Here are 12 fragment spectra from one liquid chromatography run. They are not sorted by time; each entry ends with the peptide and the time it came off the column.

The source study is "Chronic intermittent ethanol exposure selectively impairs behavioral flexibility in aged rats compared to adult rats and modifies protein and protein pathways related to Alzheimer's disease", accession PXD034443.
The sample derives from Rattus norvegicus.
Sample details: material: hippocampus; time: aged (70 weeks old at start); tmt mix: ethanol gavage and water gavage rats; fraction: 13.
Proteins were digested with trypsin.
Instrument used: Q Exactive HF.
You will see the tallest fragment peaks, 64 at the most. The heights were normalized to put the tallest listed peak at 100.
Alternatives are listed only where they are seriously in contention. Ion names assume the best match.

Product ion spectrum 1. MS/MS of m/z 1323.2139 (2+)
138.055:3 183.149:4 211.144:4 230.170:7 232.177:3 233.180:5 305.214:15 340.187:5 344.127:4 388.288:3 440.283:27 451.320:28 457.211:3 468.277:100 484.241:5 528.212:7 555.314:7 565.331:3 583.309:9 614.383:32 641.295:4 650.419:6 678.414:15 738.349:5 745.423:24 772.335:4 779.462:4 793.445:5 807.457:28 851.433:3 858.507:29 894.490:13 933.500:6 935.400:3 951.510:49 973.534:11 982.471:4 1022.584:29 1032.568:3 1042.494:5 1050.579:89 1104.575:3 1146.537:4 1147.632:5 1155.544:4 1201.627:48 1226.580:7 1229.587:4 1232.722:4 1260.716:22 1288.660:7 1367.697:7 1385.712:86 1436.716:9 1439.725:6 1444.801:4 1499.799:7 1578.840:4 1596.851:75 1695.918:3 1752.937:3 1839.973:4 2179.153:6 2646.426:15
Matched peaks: 183.149 -> int PL-CO, 211.144 -> int PL, 305.214 -> intact tag, 340.187 -> int PLE, 344.127 -> int PMD, 440.283 -> a1, 451.320 -> y1, 457.211 -> int PMDL, 468.277 -> b1, 484.241 -> int PLESG, 528.212 -> int PSPMD, 565.331 -> b2, 583.309 -> int PLESGV, 614.383 -> y2, 641.295 -> int PSPMDL, 650.419 -> a3, 678.414 -> b3, 745.423 -> y3, 779.462 -> a4, 807.457 -> b4, 858.507 -> y4, 894.490 -> b5, 933.500 -> b6-H2O, 951.510 -> b6, 973.534 -> y5, 1022.584 -> a7, 1032.568 -> b7-H2O, 1050.579 -> b7, 1104.575 -> y6, 1147.632 -> b8, 1201.627 -> y7, 1232.722 -> a9, 1260.716 -> b9, 1288.660 -> y8, 1367.697 -> y9-H2O, 1385.712 -> y9, 1444.801 -> b11
Peptide call: (tmtpro)-YPLESGVPLPSPMDLMYK(tmtpro) (secure)
Recorded at 100.4 min

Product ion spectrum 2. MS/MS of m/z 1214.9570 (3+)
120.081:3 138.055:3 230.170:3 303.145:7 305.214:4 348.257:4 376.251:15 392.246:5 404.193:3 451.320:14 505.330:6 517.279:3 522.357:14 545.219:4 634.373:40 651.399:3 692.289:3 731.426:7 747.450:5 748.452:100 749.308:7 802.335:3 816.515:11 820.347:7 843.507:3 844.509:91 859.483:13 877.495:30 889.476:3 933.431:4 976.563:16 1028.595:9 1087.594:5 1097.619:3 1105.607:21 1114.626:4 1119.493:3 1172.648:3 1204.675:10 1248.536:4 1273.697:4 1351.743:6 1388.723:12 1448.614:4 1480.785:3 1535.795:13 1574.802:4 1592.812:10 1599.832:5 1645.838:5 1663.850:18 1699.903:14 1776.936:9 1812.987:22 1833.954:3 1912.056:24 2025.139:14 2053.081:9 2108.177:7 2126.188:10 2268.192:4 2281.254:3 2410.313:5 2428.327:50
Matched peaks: 120.081 -> Imm-F, 305.214 -> intact tag, 392.246 -> b1, 451.320 -> y1, 505.330 -> b2, 522.357 -> y2, 545.219 -> int PSSGTD, 634.373 -> b3, 651.399 -> y3, 731.426 -> b4, 748.452 -> y4, 816.515 -> a5, 844.509 -> b5, 859.483 -> y5-H2O, 877.495 -> y5, 976.563 -> y6, 1028.595 -> b7, 1087.594 -> y7-H2O, 1097.619 -> b8-H2O, 1105.607 -> y7, 1172.648 -> b9, 1204.675 -> y8, 1273.697 -> b10, 1351.743 -> y9, 1388.723 -> b11, 1480.785 -> y10, 1535.795 -> b12, 1574.802 -> b13-H2O, 1592.812 -> b13, 1645.838 -> b14-H2O, 1663.850 -> b14, 1776.936 -> b15, 1833.954 -> b16
Peptide call: (tmtpro)-SLEPLPSSGTDFGALGEEAEFVEVEPEAK(tmtpro) (secure)
Recorded at 96.5 min

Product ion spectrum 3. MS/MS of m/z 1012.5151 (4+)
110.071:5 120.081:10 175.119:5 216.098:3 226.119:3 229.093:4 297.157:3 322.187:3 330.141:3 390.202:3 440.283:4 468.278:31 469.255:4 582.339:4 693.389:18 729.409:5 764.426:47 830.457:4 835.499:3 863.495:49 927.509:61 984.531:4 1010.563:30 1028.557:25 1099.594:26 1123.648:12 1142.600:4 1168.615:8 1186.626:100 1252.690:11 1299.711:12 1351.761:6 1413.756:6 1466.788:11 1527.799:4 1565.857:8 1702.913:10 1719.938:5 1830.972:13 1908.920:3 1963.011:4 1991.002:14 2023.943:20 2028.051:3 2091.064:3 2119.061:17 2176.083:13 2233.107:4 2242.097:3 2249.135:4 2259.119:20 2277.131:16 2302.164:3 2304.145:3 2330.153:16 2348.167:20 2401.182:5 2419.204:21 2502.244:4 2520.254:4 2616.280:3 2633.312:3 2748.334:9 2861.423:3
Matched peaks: 110.071 -> Imm-H, 120.081 -> Imm-F, 175.119 -> y1, 216.098 -> int TN, 226.119 -> int PQ, 229.093 -> int NN, 297.157 -> int PQA, 322.187 -> y2, 330.141 -> int TNN, 390.202 -> int FLE, 440.283 -> a1, 468.278 -> b1, 469.255 -> y3, 582.339 -> y4, 693.389 -> b3, 729.409 -> y5, 764.426 -> b4, 830.457 -> y6, 835.499 -> a5, 863.495 -> b5, 927.509 -> y7, 1010.563 -> b6, 1028.557 -> y8, 1099.594 -> y9, 1123.648 -> b7, 1168.615 -> y10-H2O, 1186.626 -> y10, 1252.690 -> b8, 1299.711 -> y11, 1351.761 -> b9, 1413.756 -> y12, 1466.788 -> b10, 1527.799 -> y13, 1565.857 -> b11, 1702.913 -> b12, 1830.972 -> b13, 1963.011 -> a14, 1991.002 -> b14, 2091.064 -> a15, 2119.061 -> b15, 2176.083 -> b16, 2249.135 -> a17, 2259.119 -> b17-H2O, 2277.131 -> b17, 2330.153 -> b18-H2O, 2348.167 -> b18, 2401.182 -> b19-H2O, 2419.204 -> b19, 2502.244 -> b20-H2O, 2520.254 -> b20, 2616.280 -> b21-H2O, 2748.334 -> b22, 2861.423 -> b23
Peptide call: (tmtpro)-YPQAVFLEVDVHQC(cam)QGTAATNNISATPTFLFFR (secure)
Recorded at 97.9 min

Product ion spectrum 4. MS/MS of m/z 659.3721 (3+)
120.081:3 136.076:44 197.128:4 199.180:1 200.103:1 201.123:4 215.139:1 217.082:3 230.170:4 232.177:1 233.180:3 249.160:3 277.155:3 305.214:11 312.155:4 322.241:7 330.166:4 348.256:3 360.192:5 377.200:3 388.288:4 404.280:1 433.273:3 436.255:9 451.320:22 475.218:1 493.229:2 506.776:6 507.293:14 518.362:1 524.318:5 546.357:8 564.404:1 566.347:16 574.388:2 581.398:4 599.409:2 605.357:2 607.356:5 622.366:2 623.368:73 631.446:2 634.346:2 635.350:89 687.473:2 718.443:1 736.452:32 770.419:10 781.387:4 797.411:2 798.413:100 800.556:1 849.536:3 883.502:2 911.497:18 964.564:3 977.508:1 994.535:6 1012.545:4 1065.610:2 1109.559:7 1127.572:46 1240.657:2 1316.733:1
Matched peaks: 136.076 -> Imm-Y, 197.128 -> int LT-H2O, 200.103 -> int AQ, 215.139 -> int LT, 217.082 -> int TD, 249.160 -> int YL-CO, 277.155 -> int YL, 305.214 -> intact tag, 312.155 -> int LTD-H2O, 330.166 -> int LTD, 436.255 -> b1, 451.320 -> y1, 493.229 -> int YLTD, 507.293 -> b2, 566.347 -> y2, 605.357 -> y3-H2O, 607.356 -> a3, 623.368 -> y3, 635.350 -> b3, 718.443 -> y4-H2O, 736.452 -> y4, 770.419 -> a4, 781.387 -> b4-NH3, 798.413 -> b4, 849.536 -> y5, 883.502 -> a5, 911.497 -> b5, 964.564 -> y6, 994.535 -> b6-H2O, 1012.545 -> b6, 1065.610 -> y7, 1109.559 -> b7-H2O, 1127.572 -> b7, 1240.657 -> b8
Peptide call: (tmtpro)-MAQYLTDILGDK(tmtpro) (secure)
Recorded at 96.5 min

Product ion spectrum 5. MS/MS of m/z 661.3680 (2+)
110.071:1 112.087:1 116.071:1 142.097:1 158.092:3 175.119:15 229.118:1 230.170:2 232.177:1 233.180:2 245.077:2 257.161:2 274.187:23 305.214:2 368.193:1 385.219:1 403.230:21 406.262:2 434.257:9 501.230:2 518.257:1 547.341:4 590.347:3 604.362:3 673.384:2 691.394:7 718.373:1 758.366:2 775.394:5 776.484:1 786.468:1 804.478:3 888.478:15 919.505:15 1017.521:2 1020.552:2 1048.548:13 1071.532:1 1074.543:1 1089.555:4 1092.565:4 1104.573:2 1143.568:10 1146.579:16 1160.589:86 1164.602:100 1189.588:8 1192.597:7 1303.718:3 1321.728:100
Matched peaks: 112.087 -> Imm-R-NH3, 158.092 -> y1-NH3, 175.119 -> y1, 257.161 -> y2-NH3, 274.187 -> y2, 305.214 -> intact tag, 385.219 -> y3-H2O, 403.230 -> y3, 406.262 -> a1, 434.257 -> b1, 501.230 -> y4-NH3, 518.257 -> y4, 547.341 -> b2, 604.362 -> b3, 673.384 -> b4-H2O, 691.394 -> b4, 718.373 -> y6, 758.366 -> y7-NH3, 775.394 -> y7, 776.484 -> a5, 786.468 -> b5-H2O, 804.478 -> b5, 888.478 -> y8, 919.505 -> b6, 1020.552 -> a7, 1048.548 -> b7, 1321.728 -> p
Peptide call: (tmtpro)-ELGSLDEVR (secure)
Recorded at 53.7 min

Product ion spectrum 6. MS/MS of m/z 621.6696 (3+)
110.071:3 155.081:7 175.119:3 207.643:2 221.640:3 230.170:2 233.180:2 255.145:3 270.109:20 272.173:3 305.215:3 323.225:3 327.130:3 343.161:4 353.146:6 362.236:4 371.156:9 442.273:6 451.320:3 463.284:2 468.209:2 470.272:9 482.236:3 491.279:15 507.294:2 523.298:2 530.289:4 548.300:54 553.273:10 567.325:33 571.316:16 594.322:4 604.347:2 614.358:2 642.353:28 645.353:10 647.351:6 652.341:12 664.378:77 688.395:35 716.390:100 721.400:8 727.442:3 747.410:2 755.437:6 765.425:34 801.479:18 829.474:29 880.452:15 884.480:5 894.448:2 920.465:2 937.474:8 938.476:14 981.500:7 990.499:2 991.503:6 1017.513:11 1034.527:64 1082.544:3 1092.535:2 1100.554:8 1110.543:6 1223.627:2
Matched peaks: 155.081 -> int GP, 175.119 -> y1, 255.145 -> y2-NH3, 270.109 -> int PGD, 272.173 -> y2, 305.215 -> intact tag, 362.236 -> b1, 371.156 -> int PGDT, 463.284 -> a2, 468.209 -> int PGDTP, 470.272 -> y4, 491.279 -> b2, 530.289 -> b3-H2O, 548.300 -> b3, 567.325 -> y5, 645.353 -> b4, 647.351 -> y6-NH3, 664.378 -> y6, 688.395 -> a5, 716.390 -> b5, 747.410 -> y7-H2O, 765.425 -> y7, 801.479 -> a6, 829.474 -> b6, 880.452 -> y8, 937.474 -> y9, 1034.527 -> y10
Peptide call: (tmtpro)-GEGPAIPGDTPPPTPR (secure)
Recorded at 49.6 min

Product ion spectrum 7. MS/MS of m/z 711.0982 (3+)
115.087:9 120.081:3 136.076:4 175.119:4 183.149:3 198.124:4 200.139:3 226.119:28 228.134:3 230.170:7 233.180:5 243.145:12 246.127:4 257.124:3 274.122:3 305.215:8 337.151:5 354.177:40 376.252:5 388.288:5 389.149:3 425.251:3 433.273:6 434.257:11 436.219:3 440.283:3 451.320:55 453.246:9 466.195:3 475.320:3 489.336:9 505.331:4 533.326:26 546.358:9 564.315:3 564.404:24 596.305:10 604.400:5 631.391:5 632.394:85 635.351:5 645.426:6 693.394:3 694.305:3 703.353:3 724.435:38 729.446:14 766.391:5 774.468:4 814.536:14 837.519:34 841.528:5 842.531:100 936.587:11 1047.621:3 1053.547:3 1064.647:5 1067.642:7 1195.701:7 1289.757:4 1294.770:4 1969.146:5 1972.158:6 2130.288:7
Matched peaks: 198.124 -> int PQ-CO, 200.139 -> int QV-CO, 226.119 -> int PQ, 228.134 -> int QV, 246.127 -> int LC(cam)-CO, 257.124 -> int QQ, 274.122 -> int LC(cam), 305.215 -> intact tag, 354.177 -> int PQQ, 434.257 -> b1, 451.320 -> y1, 453.246 -> int PQQV, 505.331 -> a2, 533.326 -> b2, 564.315 -> int PLPQQ, 564.404 -> y2, 604.400 -> a3, 632.394 -> b3, 724.435 -> y3, 729.446 -> b4, 814.536 -> a5, 837.519 -> y4, 842.531 -> b5, 936.587 -> y5, 1047.621 -> y6-NH3, 1064.647 -> y6, 1067.642 -> b7, 1195.701 -> b8, 1289.757 -> y8, 1294.770 -> b9
Peptide call: (tmtpro)-EVVPLPQQVLC(cam)LK(tmtpro) (secure)
Recorded at 91.1 min

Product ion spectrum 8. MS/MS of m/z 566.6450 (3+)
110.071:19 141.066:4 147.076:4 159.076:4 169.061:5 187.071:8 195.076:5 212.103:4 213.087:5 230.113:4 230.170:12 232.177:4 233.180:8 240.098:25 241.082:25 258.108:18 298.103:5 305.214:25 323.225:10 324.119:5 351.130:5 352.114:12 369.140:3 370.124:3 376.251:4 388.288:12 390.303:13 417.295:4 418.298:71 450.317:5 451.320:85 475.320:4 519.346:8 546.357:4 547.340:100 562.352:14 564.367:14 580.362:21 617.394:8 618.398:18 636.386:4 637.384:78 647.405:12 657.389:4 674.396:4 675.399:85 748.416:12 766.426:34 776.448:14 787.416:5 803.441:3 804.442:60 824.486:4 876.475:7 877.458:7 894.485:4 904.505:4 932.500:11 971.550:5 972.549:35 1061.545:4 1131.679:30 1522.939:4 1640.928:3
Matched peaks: 159.076 -> int EG-CO, 169.061 -> int EG-H2O, 187.071 -> int EG, 230.113 -> int EQ-CO, 240.098 -> int EQ-H2O, 258.108 -> int EQ, 305.214 -> intact tag, 390.303 -> a1, 418.298 -> b1, 451.320 -> y1, 519.346 -> a2, 547.340 -> b2, 562.352 -> y2-H2O, 580.362 -> y2, 637.384 -> y3, 647.405 -> a3, 657.389 -> b3-H2O, 675.399 -> b3, 748.416 -> y4-H2O, 766.426 -> y4, 776.448 -> a4, 787.416 -> b4-NH3, 804.442 -> b4, 876.475 -> y5-H2O, 877.458 -> y5-NH3, 894.485 -> y5, 904.505 -> a5, 932.500 -> b5, 1061.545 -> b6
Peptide call: (tmtpro)-LEQEQEGEK(tmtpro) (secure)
Recorded at 36.9 min

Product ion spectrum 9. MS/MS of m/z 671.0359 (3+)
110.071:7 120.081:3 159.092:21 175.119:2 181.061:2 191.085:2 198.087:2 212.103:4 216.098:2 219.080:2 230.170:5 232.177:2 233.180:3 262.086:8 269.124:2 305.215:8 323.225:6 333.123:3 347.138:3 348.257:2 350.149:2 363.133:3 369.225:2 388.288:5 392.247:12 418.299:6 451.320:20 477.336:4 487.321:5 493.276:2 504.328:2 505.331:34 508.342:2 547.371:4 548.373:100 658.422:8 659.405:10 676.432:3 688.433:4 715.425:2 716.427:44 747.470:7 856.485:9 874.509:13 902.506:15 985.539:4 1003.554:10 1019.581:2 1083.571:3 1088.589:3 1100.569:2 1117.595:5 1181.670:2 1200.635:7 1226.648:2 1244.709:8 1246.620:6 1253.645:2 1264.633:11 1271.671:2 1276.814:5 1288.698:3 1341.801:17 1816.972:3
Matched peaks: 159.092 -> Imm-W, 191.085 -> int M(ox)A-CO, 198.087 -> int TN-H2O, 212.103 -> int PN, 216.098 -> int TN, 219.080 -> int M(ox)A, 262.086 -> int NM(ox), 305.215 -> intact tag, 333.123 -> int NM(ox)A, 347.138 -> int M(ox)AQ, 363.133 -> int TNM(ox), 392.247 -> b1, 451.320 -> y1, 477.336 -> a2, 487.321 -> b2-H2O, 505.331 -> b2, 548.373 -> y2, 658.422 -> y3-H2O, 659.405 -> y3-NH3, 676.432 -> y3, 688.433 -> a4, 716.427 -> b4, 747.470 -> y4, 874.509 -> a5, 902.506 -> b5, 985.539 -> b6-H2O, 1003.554 -> b6, 1100.569 -> b7-NH3, 1117.595 -> b7, 1200.635 -> b8-CH4SO, 1246.620 -> b8-H2O, 1264.633 -> b8, 1271.671 -> b9-CH4SO
Peptide call: (tmtpro)-SLPNWTNM(ox)AQPK(tmtpro) (secure)
Recorded at 61.8 min

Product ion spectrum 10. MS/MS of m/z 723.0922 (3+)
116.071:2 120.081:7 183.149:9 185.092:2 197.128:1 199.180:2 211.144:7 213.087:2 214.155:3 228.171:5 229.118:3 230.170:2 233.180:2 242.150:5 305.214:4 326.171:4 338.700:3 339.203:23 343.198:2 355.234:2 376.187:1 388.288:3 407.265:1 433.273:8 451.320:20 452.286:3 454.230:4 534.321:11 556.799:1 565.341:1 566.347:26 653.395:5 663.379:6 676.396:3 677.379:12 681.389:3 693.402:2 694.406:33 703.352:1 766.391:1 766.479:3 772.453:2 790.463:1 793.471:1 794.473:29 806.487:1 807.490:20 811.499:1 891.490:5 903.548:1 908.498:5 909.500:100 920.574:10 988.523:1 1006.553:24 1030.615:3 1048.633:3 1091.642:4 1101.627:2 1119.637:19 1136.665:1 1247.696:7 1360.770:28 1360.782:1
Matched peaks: 120.081 -> Imm-F, 183.149 -> int PL-CO, 185.092 -> int DP-CO, 211.144 -> int PL, 213.087 -> int DP, 214.155 -> int LQ-CO, 229.118 -> int ID, 242.150 -> int LQ, 305.214 -> intact tag, 326.171 -> int IDP, 338.700 -> y3-H2O^2+, 339.203 -> int PLQ, 355.234 -> int LQL, 376.187 -> int FID, 433.273 -> b1, 451.320 -> y1, 452.286 -> int PLQL, 454.230 -> int DPLQ, 534.321 -> b2, 566.347 -> y2, 653.395 -> a3, 663.379 -> b3-H2O, 676.396 -> y3-H2O, 677.379 -> y3-NH3, 681.389 -> b3, 694.406 -> y3, 766.479 -> a4, 790.463 -> y4-NH3, 794.473 -> b4, 807.490 -> y4, 891.490 -> b5-H2O, 903.548 -> y5-NH3, 909.500 -> b5, 920.574 -> y5, 1006.553 -> b6, 1030.615 -> y6-H2O, 1048.633 -> y6, 1091.642 -> a7, 1101.627 -> b7-H2O, 1119.637 -> b7, 1247.696 -> b8, 1360.782 -> b9
Peptide call: (tmtpro)-QTFIDPLQLLQDK(tmtpro) (secure)
Recorded at 99.6 min

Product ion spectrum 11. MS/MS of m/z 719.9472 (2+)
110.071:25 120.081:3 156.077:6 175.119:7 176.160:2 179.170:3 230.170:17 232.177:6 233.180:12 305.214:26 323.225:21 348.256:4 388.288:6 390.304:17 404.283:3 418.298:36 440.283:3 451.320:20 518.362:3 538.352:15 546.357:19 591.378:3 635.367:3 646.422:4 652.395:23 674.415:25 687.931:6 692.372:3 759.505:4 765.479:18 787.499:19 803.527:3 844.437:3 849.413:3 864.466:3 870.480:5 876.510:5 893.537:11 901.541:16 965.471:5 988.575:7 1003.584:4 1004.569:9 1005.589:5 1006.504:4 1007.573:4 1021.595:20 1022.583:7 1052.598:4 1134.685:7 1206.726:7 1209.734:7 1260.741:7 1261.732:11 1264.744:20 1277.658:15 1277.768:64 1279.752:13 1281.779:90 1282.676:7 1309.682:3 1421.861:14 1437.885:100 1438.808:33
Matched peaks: 305.214 -> intact tag, 390.304 -> a1, 418.298 -> b1, 451.320 -> y1, 518.362 -> a2, 538.352 -> y2, 546.357 -> b2, 635.367 -> y3-NH3, 646.422 -> a3, 652.395 -> y3, 674.415 -> b3, 759.505 -> a4, 765.479 -> y4, 787.499 -> b4, 876.510 -> y5-NH3, 893.537 -> y5, 901.541 -> b5, 988.575 -> b6, 1003.584 -> y6-H2O, 1004.569 -> y6-NH3, 1021.595 -> y6
Peptide call: (tmtpro)-IQQLNSK(tmtpro) (secure)
Recorded at 46.3 min

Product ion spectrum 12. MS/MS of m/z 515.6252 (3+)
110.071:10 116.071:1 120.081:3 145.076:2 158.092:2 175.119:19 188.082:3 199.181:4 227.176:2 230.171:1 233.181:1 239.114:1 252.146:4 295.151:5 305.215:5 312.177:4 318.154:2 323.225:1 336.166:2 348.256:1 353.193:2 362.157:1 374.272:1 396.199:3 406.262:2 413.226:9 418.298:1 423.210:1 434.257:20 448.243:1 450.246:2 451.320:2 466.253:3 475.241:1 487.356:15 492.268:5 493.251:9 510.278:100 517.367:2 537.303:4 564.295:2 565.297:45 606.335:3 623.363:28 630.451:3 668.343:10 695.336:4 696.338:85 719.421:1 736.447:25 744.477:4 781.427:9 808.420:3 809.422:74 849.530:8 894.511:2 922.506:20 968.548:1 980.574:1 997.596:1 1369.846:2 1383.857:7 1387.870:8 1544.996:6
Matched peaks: 110.071 -> Imm-H, 158.092 -> y1-NH3, 175.119 -> y1, 199.181 -> int LL-CO, 227.176 -> int LL, 239.114 -> int TH, 295.151 -> y2-NH3, 305.215 -> intact tag, 312.177 -> y2, 318.154 -> int PTH-H2O, 336.166 -> int PTH, 396.199 -> y3-NH3, 406.262 -> a1, 413.226 -> y3, 434.257 -> b1, 492.268 -> y4-H2O, 493.251 -> y4-NH3, 510.278 -> y4, 537.303 -> a2, 565.297 -> b2, 606.335 -> y5-NH3, 623.363 -> y5, 668.343 -> a3, 696.338 -> b3, 719.421 -> y6-NH3, 736.447 -> y6, 781.427 -> a4, 809.422 -> b4, 849.530 -> y7, 894.511 -> a5, 922.506 -> b5, 980.574 -> y8
Peptide call: (tmtpro)-EMMLLLPTHR (secure)
Recorded at 69.0 min